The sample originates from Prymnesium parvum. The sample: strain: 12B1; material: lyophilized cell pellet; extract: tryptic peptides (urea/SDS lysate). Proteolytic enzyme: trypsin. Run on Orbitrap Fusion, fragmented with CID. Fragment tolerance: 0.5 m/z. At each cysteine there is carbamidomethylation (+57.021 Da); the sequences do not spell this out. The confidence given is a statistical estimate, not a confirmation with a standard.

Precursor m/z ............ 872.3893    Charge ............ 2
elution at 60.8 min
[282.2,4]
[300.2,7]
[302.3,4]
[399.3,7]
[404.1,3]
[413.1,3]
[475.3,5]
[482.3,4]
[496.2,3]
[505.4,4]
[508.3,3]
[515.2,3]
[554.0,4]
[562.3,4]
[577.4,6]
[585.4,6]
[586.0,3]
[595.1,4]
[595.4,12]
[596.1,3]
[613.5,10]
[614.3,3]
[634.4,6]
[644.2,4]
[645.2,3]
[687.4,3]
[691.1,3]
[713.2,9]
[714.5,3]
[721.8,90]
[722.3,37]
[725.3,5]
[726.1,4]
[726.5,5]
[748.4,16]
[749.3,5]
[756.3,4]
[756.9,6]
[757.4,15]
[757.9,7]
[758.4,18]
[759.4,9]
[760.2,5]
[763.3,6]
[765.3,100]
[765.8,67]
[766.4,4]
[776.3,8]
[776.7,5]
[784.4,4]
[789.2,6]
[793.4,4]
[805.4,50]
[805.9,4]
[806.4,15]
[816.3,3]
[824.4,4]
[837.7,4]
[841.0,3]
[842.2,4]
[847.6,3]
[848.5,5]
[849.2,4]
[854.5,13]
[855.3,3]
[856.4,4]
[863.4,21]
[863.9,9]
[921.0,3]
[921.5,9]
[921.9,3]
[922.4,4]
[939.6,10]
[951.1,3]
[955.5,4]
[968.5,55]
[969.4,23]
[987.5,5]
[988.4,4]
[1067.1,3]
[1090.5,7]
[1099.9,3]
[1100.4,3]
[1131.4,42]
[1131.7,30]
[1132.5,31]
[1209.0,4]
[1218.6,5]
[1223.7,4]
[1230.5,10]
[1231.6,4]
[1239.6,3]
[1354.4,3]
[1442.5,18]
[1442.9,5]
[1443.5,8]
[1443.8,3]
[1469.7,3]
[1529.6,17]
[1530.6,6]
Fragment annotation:
m/z 505.4: y4
m/z 634.4: y5 +E
m/z 748.4: y6 +N
m/z 805.4: y7 +G
m/z 968.5: y8 +Y
m/z 1131.4: y9 +Y
m/z 1230.5: y10 +V
m/z 1442.5: y12 +PD
m/z 721.8: y12^2
m/z 1529.6: y13 +S
m/z 765.3: y13^2
m/z 302.3: b3 +TIS
m/z 399.3: b4 +P
m/z 613.5: b6 +DV
m/z 776.3: b7 +Y
m/z 939.6: b8 +Y
m/z 1239.6: b11 +GNE
m/z 496.2: b5-18
m/z 595.4: b6-18
m/z 758.4: b7-18
m/z 921.5: b8-18
m/z 585.4: a6
m/z 863.4: p-18^2
m/z 749.3: y6+i
m/z 759.4: b7-18+i
m/z 969.4: y8+i
m/z 1231.6: y10+i
m/z 1530.6: y13+i
What it could be:
  TISPDVYYGNEDSQR | firm
PTMs: none
Formula: C74H110N20O29
Mass error: -6.1 ppm
Bond coverage: 10 of 14
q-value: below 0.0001
Protein match: Formamidase (AB1Y20_003562, A0AB34J484)
Location: 305-319
Neutral mass: 1742.764 Da